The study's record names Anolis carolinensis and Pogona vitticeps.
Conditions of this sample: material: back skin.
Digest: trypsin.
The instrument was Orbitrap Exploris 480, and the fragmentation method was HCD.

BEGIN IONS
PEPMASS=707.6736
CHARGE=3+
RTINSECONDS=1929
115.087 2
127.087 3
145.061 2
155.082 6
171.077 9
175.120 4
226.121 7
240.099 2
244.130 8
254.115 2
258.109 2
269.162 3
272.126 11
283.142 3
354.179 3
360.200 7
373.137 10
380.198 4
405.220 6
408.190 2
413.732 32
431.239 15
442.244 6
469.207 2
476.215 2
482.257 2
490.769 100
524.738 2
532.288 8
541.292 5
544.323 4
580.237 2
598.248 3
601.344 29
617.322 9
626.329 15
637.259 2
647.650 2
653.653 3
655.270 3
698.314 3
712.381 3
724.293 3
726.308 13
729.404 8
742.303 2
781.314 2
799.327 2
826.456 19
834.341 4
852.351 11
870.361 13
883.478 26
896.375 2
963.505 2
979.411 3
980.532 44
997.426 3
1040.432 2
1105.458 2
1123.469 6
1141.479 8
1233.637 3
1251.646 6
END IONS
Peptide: GSP[Oxidation]GSDGPAGAP[Oxidation]GTPGPQGIAGQR (prob. 70%)
Ions assigned:
175.120  y1
360.200  y3
431.239  y4
544.323  y5
601.344  y6
729.404  y7
826.456  y8
413.732  y8++
883.478  y9
442.244  y9++
980.532  y10
490.769  y10++
541.292  y11++
1251.646  y13
626.329  y13++
145.061  b2
258.109  b3
742.303  b9
799.327  b10
870.361  b11
1040.432  b13
1141.479  b14
712.381  y7-NH3
405.220  y8-NH3++
963.505  y10-NH3
482.257  y10-NH3++
532.288  y11-H2O++
1233.637  y13-H2O
617.322  y13-H2O++
240.099  b3-H2O
724.293  b9-H2O
781.314  b10-H2O
852.351  b11-H2O
1123.469  b14-H2O
127.087  int GP-CO
155.082  int GP
171.077  int P[Oxidation]G
226.121  int PQ
254.115  int P[Oxidation]GT-H2O
272.126  int P[Oxidation]GT
283.142  int GPQ
373.137  int P[Oxidation]GSD
380.198  int PGPQ